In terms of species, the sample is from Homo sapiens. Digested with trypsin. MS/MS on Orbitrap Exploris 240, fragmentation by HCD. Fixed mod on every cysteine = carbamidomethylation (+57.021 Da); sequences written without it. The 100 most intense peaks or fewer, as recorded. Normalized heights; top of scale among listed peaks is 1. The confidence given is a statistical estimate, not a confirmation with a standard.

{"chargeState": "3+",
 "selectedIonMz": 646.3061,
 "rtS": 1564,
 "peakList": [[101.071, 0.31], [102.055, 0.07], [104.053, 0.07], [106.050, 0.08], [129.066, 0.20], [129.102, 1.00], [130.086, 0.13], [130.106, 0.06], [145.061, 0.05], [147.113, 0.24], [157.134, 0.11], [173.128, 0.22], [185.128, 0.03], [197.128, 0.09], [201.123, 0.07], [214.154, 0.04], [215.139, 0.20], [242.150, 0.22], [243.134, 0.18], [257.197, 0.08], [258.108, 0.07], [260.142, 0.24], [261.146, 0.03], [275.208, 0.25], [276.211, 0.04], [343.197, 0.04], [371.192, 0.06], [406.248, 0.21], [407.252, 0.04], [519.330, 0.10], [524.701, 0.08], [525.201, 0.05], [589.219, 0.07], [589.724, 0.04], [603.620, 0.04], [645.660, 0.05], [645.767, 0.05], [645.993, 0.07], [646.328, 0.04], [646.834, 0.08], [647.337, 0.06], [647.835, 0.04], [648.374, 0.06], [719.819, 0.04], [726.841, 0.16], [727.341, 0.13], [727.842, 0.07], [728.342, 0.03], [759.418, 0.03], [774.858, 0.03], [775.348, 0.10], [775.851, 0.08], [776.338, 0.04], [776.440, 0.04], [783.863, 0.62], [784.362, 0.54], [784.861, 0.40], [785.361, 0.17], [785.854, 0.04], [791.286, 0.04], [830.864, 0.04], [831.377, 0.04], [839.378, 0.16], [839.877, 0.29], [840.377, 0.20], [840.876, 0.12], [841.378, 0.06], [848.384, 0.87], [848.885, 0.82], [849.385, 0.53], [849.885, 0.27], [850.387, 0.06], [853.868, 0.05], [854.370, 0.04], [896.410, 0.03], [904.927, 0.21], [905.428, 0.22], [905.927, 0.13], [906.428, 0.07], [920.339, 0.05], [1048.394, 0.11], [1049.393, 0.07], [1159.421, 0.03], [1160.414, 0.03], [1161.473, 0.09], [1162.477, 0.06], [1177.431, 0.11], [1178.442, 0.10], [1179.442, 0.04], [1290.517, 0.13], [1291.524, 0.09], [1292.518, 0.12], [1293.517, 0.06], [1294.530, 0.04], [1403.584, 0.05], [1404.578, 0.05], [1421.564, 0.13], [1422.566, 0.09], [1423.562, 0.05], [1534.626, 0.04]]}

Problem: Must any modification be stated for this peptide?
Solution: None.

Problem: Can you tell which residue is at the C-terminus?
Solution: K = lysine.

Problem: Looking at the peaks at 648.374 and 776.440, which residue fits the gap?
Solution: Gap 128.066: glutamine (Q), residue mass 128.059.

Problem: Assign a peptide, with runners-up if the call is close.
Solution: GAIENCCRAEQEIMKK [secure, 99%]

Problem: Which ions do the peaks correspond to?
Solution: 101.071 a2 | 102.055 imm(E) | 104.053 imm(M) | 129.066 b2 | 129.102 y1-18 | 130.086 y1-17 | 130.106 y1-18 13C | 147.113 y1 | 157.134 internal-AI-28 | 185.128 internal-AI | 214.154 a3 | 215.139 internal-IE-28 | 242.150 b3 | 243.134 internal-IE | 257.197 y2-18 | 258.108 internal-EQ | 260.142 internal-MK | 261.146 internal-MK 13C | 275.208 y2 | 276.211 y2 13C | 343.197 a4 | 371.192 b4 | 406.248 y3 | 407.252 y3 13C | 519.330 y4 | 603.620 y14^3 | 648.374 y5 | 726.841 y11^2 | 727.341 y11^2 13C | 727.842 y11^2 13C2 | 728.342 y11^2 13C3 | 774.858 y12-18^2 | 775.348 y12-17^2 | 775.851 y12-17^2 13C | 776.440 y6 | 783.863 y12^2 | 784.362 y12^2 13C | 784.861 y12^2 13C2 | 785.361 y12^2 13C3 | 839.378 y13-18^2 | 839.877 y13-17^2 | 840.377 y13-17^2 13C | 840.876 y13-17^2 13C2 | 841.378 y13-17^2 13C3 | 848.384 y13^2 | 848.885 y13^2 13C | 849.385 y13^2 13C2 | 849.885 y13^2 13C3 | 896.410 y14-17^2 | 904.927 y14^2 | 905.428 y14^2 13C | 905.927 y14^2 13C2 | 906.428 y14^2 13C3 | 1161.473 b10 | 1162.477 b10 13C